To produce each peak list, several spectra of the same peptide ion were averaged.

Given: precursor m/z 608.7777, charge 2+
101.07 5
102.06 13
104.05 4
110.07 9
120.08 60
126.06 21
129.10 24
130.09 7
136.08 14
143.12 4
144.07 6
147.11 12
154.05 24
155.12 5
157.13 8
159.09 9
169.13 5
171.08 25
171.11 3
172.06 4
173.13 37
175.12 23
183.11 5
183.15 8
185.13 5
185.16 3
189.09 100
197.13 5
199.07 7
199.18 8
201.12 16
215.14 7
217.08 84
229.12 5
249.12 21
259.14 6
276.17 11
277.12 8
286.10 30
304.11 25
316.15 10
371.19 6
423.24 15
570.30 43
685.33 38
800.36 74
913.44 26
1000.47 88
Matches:
#1 SESLDDFFTR (confidence 0.99)
Mods: none; Calculated mass: 1215.5408 Da; Cleavages seen: 8 of 9; Source protein: Uncharacterized protein YjjI (yjjI, P37342); Species: Escherichia coli
Fragment assignments: a2 189.09, y8 1000.47, b2 217.08, y6 800.36, imm(F) 120.08, y4 570.30, y5 685.33, int(SL-CO) 173.13, b3-H2O 286.10, y7 913.44, b3 304.11, y1 175.12, int(FT) 249.12, int(SL) 201.12, y3 423.24, imm(E) 102.06, y2 276.17, int(SLD) 316.15, b2-H2O 199.07, y2-NH3 259.14, int(LD) 229.12, int(SL-H2O) 183.11

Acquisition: Species sampled: Escherichia coli. Peptide fragmentation: HCD.